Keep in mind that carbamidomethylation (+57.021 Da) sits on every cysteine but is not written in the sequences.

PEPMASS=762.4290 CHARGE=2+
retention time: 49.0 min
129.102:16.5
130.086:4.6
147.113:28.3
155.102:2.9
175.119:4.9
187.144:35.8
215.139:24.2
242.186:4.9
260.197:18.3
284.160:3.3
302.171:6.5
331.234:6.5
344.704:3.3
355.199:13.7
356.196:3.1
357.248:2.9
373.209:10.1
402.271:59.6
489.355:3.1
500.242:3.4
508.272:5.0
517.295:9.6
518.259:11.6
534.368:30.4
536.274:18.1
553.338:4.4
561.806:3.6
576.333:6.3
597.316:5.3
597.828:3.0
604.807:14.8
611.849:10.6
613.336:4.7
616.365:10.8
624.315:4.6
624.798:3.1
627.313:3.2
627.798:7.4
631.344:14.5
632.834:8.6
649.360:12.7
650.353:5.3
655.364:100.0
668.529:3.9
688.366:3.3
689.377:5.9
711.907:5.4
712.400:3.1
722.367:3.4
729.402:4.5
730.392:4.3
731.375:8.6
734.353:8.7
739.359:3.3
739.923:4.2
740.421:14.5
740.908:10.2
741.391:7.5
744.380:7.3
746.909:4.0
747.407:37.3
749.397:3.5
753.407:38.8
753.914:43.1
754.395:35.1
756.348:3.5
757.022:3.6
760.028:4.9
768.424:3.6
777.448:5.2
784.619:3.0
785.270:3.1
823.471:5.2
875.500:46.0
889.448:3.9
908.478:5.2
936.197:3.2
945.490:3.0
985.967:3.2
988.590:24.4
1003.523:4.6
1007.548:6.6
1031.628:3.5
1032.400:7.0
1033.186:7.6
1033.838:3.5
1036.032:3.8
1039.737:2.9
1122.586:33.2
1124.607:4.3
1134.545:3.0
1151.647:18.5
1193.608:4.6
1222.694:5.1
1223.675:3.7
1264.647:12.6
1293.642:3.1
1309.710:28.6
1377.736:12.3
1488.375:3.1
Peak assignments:
* 129.10 = y1-H2O
* 130.09 = y1-NH3
* 147.11 = y1
* 187.14 = a2
* 215.14 = b2
* 242.19 = y2-H2O
* 260.20 = y2
* 284.16 = b3-H2O
* 302.17 = b3
* 331.23 = y3
* 355.20 = b4-H2O
* 373.21 = b4
* 402.27 = y4
* 517.30 = y5
* 518.26 = b5-H2O
* 536.27 = b5
* 561.81 = b10++
* 576.33 = y10++
* 597.32 = b11++
* 611.85 = y11++
* 616.37 = y6
* 624.32 = b12-NH3++
* 631.34 = b6-H2O
* 632.83 = b12++
* 649.36 = b6
* 655.36 = y12++
* 689.38 = b13++
* 711.91 = y13++
* 729.40 = y7-H2O
* 730.39 = y7-NH3
* 747.41 = y7
* 753.91 = p-NH3++
* 777.45 = b7
* 875.50 = y8
* 908.48 = b8
* 988.59 = y9
* 1007.55 = b9
* 1122.59 = b10
* 1151.65 = y10
* 1193.61 = b11
* 1222.69 = y11
* 1264.65 = b12
* 1309.71 = y12
* 1377.74 = b13
Best candidate: TISAYIKMVDAALK (99%)
Chemical formula: C69H118N16O20S
Precursor error: +0.4 ppm
Share of listed intensity explained: 68%
Neutral mass: 1522.843 Da
Order not fixed by the main ion series: none

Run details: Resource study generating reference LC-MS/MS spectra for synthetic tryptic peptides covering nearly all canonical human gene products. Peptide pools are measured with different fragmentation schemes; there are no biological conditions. Sample conditions: run type: standard. Fragmentation type: HCD. The sample consists of synthetic peptides.